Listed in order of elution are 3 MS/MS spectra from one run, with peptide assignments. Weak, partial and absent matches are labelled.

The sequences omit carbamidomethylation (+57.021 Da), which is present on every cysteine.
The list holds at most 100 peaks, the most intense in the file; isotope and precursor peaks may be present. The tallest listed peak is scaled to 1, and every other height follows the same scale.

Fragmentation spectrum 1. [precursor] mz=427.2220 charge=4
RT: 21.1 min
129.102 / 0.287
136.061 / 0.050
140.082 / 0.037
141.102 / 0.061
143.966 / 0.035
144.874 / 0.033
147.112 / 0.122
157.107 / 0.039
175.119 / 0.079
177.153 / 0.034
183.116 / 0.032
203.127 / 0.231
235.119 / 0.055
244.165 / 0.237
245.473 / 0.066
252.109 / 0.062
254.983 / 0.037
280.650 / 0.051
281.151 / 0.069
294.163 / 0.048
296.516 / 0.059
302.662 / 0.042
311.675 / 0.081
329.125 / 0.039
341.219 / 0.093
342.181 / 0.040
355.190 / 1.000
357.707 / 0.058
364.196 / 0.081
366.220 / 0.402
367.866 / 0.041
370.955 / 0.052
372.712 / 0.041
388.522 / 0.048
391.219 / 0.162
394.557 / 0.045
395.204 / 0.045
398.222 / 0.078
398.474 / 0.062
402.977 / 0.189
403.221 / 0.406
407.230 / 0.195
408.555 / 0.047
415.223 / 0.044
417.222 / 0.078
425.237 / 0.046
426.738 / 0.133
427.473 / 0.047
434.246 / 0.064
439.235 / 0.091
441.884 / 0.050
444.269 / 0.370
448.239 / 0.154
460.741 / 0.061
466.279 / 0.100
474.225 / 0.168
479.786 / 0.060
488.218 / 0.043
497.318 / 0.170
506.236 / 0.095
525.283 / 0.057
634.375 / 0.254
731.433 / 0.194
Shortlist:
#1 RERPTS(+79.97)PAPHRPPK, about even
#2 RERPT(+79.97)SPAPHRPPK, about even
Positional isomers that this scan does not fully resolve.
Annotated peaks (top candidate): 355.190 [b6-H3PO4++]; 366.220 [y6++]; 129.102 [y1-H2O+]; 634.375 [y5+]; 244.165 [y2+]; 731.433 [y6+]; 497.318 [y4+]; 391.219 [internal PHR]; 147.112 [y1+]; 341.219 [y3+]; 439.235 [b8-H3PO4++]; 311.675 [b5-H2O++]; 357.707 [y6-NH3++]; 488.218 [b8++]

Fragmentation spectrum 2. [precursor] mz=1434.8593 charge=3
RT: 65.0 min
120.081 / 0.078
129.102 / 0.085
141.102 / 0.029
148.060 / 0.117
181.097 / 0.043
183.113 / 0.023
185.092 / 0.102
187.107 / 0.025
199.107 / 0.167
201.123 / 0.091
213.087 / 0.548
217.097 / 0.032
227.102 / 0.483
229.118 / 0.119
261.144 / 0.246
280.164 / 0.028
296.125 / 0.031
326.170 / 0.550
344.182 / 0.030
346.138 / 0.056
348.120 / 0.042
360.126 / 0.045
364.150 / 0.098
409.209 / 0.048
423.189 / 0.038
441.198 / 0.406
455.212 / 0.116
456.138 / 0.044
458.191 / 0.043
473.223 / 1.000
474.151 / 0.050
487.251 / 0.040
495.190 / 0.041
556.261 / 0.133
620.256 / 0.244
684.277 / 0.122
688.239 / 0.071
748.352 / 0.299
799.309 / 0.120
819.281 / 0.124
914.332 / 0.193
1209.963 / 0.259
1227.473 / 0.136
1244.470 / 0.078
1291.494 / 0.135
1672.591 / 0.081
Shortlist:
#1 FSEMMNNMGGDEDVDLPEVDGADDDSQDS(+79.97)DDEKM(+15.99)PDLE, about even
Annotated peaks: 473.223 [y4+]; 326.170 [internal DLP]; 441.198 [internal PEVD]; 748.352 [y6+]; 261.144 [y2+]; 620.256 [y5+]; 1291.494 [y11-H3PO4+]; 556.261 [y5-CH4SO+]; 148.060 [y1+]; 455.212 [y4-H2O+]; 364.150 [b3+]; 1672.591 [b15+]; 120.081 [imm F]; 346.138 [b3-H2O+]; 348.120 [internal SEM]; 495.190 [b4+]; 217.097 [b2-H2O+]

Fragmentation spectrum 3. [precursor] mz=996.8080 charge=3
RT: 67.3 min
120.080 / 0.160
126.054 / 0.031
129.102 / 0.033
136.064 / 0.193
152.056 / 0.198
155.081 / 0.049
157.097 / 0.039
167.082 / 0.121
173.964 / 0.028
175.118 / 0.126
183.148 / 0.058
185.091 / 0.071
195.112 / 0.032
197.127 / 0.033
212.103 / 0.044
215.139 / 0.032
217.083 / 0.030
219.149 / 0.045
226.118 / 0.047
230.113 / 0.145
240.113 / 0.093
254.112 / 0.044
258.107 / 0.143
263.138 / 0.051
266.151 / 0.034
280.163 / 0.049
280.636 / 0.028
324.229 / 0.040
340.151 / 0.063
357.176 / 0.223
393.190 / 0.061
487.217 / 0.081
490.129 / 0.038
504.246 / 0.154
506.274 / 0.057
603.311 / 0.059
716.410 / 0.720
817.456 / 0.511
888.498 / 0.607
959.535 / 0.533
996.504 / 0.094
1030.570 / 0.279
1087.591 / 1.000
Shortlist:
#1 QEVFVYS(+79.97)PSPSSESPSLGAAATPIIMSR, about even
#2 QEVFVYSPSPSSES(+79.97)PSLGAAATPIIMSR, less likely
#3 QEVFVYSPS(+79.97)PSSESPSLGAAATPIIMSR, less likely
#4 QEVFVY(+79.97)SPSPSSESPSLGAAATPIIMSR, less likely
Positional isomers that this scan does not fully resolve.
Annotated peaks (top candidate): 1087.591 [y11+]; 716.410 [y6+]; 888.498 [y8+]; 959.535 [y9+]; 817.456 [y7+]; 1030.570 [y10+]; 357.176 [b3+]; 120.080 [imm F]; 504.246 [b4+]; 230.113 [a2+]; 258.107 [b2+]; 175.118 [y1+]; 167.082 [internal PS-H2O]; 487.217 [b4-NH3+]; 185.091 [internal PS]; 340.151 [b3-NH3+]; 393.190 [y3+]; 603.311 [b5+]; 506.274 [y4+]; 263.138 [internal VY]; 324.229 [internal PII]; 157.097 [internal PS-CO]; 217.083 [internal SE]

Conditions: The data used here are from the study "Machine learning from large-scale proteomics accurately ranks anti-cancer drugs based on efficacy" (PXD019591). The sample comes from Homo sapiens. Experimental condition: material: cancer cell line. Proteins were subjected to digestion with trypsin. Analysis was carried out on Q Exactive Plus.